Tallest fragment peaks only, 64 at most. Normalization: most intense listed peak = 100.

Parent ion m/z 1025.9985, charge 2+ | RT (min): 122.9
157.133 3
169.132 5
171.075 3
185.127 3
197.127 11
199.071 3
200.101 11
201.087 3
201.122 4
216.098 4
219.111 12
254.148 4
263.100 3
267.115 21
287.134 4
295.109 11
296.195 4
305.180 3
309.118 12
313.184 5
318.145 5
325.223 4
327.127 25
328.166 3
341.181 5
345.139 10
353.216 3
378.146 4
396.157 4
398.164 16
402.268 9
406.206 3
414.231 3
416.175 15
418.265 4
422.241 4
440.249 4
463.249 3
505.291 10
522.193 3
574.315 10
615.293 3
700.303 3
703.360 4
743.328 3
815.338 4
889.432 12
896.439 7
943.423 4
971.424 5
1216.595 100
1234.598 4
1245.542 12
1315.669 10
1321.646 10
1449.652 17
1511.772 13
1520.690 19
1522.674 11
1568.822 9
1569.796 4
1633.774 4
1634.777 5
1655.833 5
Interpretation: YMTSGPVVPMVWEGDGVVK
Probability correct: 0.99
Close rivals: n/a
Chemical formula: C93H143N21O27S2 | Calculated mass: 2049.9904 Da | Precursor mass error: -3.9 ppm | Intensity explained: 43% | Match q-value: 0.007 | Observed mass: 2049.982 Da | Termini: one end was not made by the enzyme | Order not shown by the fragments: Y1-M2, P6-V7, P9-V11, G14-D15, G16-K19
Fragment annotation: 254.148 (internal GPV); 267.115 (a2); 295.109 (b2); 296.195 (internal PVV); 328.166 (internal VPM); 341.181 (internal SGPV); 353.216 (internal GPVV); 378.146 (b3-H2O); 396.157 (b3); 402.268 (y4); 522.193 (b5-H2O); 574.315 (y6); 700.303 (internal PMVWEG); 703.360 (y7); 889.432 (y8); 1216.595 (y11); 1315.669 (y12); 1511.772 (y14); 1568.822 (y15); 1655.833 (y16)

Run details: The proteins were cleaved with trypsin. Acquired on Q Exactive.